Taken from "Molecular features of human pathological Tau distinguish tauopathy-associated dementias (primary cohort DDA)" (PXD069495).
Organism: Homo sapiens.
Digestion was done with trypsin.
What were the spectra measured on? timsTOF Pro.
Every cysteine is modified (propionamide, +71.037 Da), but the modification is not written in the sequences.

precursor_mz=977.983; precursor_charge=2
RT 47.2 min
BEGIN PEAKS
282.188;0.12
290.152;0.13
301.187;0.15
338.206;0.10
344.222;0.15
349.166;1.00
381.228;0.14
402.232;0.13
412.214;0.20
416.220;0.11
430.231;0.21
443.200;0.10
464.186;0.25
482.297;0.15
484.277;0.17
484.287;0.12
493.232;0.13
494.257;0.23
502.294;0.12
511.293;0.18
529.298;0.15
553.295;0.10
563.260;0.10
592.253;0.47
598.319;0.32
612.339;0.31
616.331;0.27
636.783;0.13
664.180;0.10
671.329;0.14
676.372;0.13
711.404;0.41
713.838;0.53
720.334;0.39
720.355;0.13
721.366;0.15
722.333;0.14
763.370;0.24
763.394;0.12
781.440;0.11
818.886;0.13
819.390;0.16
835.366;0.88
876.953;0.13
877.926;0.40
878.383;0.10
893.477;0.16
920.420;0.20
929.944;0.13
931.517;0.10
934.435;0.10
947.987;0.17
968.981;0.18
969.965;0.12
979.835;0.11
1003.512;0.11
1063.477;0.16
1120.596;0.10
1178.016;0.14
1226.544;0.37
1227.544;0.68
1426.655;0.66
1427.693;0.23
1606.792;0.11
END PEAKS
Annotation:
* 349.166 = y2
* 464.186 = y3
* 592.253 = y4
* 720.355 = y5
* 835.366 = y6
* 934.435 = y7
* 1063.477 = y8
* 1226.544 = y9
* 1426.655 = y11
* 713.838 = y11^2
* 763.370 = y12^2
* 877.926 = y14^2
* 430.231 = b4
* 529.298 = b5
* 616.331 = b6
* 1120.596 = b10
* 1606.792 = b14
* 818.886 = y13-NH3^2
* 412.214 = b4-H2O
* 511.293 = b5-H2O
* 598.319 = b6-H2O
* 711.404 = b7-H2O
* 1003.512 = b9-H2O
* 402.232 = a4
* 968.981 = precursor-H2O^2
* 493.232 = internal SIYE
* 819.390 = y13-NH3^2 M+1
Plausible peptides:
1. SITQVSIYEVDKQDCR (0.99)
Mods: only the fixed ones
Formula: C82H135N23O30S
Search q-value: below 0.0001
Species: Homo sapiens
Measured neutral mass: 1953.951 Da
Specificity: one end was not made by the enzyme